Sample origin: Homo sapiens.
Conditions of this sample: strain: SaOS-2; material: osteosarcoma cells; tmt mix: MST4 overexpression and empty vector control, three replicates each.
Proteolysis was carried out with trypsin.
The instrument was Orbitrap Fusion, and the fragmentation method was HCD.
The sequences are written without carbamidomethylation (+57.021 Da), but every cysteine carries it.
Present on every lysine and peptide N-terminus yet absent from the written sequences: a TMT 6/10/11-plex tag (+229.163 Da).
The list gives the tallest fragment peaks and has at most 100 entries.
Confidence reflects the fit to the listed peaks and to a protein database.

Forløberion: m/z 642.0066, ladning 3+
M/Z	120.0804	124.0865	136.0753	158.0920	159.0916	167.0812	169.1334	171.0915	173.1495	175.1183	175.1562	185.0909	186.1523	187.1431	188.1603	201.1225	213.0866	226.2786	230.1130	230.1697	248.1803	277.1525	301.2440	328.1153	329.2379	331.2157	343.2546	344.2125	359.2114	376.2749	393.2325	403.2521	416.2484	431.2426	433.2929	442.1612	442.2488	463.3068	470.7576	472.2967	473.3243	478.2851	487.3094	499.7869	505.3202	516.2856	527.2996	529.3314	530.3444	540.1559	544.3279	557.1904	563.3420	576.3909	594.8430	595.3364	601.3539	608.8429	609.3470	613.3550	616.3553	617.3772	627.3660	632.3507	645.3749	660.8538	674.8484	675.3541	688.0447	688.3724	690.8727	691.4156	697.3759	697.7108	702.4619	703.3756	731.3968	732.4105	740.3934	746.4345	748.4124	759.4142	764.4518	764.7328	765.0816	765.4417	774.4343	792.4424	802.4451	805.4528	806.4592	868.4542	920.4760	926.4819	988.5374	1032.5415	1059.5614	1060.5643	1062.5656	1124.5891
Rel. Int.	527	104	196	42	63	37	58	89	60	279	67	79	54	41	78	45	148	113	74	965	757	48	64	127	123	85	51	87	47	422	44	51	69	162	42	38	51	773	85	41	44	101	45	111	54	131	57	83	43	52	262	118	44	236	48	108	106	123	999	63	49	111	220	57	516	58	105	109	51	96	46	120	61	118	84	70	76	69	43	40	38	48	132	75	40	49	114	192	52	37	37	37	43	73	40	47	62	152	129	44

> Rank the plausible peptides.
  NSLTFPDDNDISK [0.99]

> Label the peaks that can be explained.
120.0804 [Imm-F], 230.1697 [cleaved tag], 328.1153 [internal PDD], 344.2125 [b1], 376.2749 [y1], 403.2521 [a2], 431.2426 [b2], 463.3068 [y2], 527.2996 [b3-17], 544.3279 [b3], 576.3909 [y3], 617.3772 [a4], 627.3660 [b4-18], 645.3749 [b4], 691.4156 [y4], 764.4518 [a5], 774.4343 [b5-18], 792.4424 [b5], 805.4528 [y5], 806.4592 [y5 M+1]

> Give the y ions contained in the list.
y1, y2, y3, y4 and y5.